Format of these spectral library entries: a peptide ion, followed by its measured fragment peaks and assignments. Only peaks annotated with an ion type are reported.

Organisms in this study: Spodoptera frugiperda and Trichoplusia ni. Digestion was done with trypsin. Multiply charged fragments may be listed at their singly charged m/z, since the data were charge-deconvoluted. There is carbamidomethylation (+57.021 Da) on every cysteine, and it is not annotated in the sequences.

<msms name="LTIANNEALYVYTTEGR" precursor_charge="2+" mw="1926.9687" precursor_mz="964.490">
<peak_list>
<peak mz="988.473" intensity="100" ann="y8"/>
<peak mz="1172.594" intensity="87" ann="y10"/>
<peak mz="1101.559" intensity="73" ann="y9"/>
<peak mz="726.342" intensity="67" ann="y6"/>
<peak mz="136.076" intensity="61" ann="immonium Y"/>
<peak mz="825.411" intensity="57" ann="y7"/>
<peak mz="215.139" intensity="52" ann="b2"/>
<peak mz="310.212" intensity="52" ann="b3-H2O"/>
<peak mz="1529.721" intensity="44" ann="y13"/>
<peak mz="175.119" intensity="43" ann="y1"/>
<peak mz="1301.640" intensity="39" ann="y11"/>
<peak mz="1600.764" intensity="36" ann="y14"/>
<peak mz="187.144" intensity="34" ann="a2"/>
<peak mz="1415.677" intensity="32" ann="y12"/>
<peak mz="197.128" intensity="32" ann="b2-H2O"/>
<peak mz="232.140" intensity="32" ann="y2"/>
<peak mz="563.279" intensity="26" ann="y5"/>
<peak mz="286.176" intensity="23" ann="TIA internal"/>
<peak mz="462.228" intensity="14" ann="y4"/>
</peak_list>
</msms>
ID confidence: 99%

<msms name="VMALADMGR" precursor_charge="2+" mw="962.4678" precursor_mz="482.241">
<peak_list>
<peak mz="733.365" intensity="100" ann="y7"/>
<peak mz="203.121" intensity="98" ann="a2"/>
<peak mz="363.180" intensity="77" ann="y3"/>
<peak mz="231.116" intensity="50" ann="b2"/>
<peak mz="662.329" intensity="45" ann="y6"/>
<peak mz="175.119" intensity="44" ann="y1"/>
<peak mz="549.245" intensity="40" ann="y5"/>
<peak mz="864.406" intensity="20" ann="y8"/>
<peak mz="302.152" intensity="18" ann="b3"/>
<peak mz="478.209" intensity="16" ann="y4"/>
<peak mz="158.091" intensity="11" ann="y1-NH3"/>
<peak mz="215.114" intensity="8" ann="y2-NH3"/>
<peak mz="346.154" intensity="7" ann="y3-NH3"/>
<peak mz="232.141" intensity="5" ann="y2"/>
<peak mz="112.087" intensity="5" ann="immonium R-NH3"/>
<peak mz="300.156" intensity="4" ann="LAD internal"/>
<peak mz="371.192" intensity="4" ann="ALAD internal"/>
<peak mz="316.167" intensity="4" ann="MAL internal"/>
<peak mz="157.109" intensity="3" ann="y1-H2O"/>
</peak_list>
</msms>
ID confidence: 99%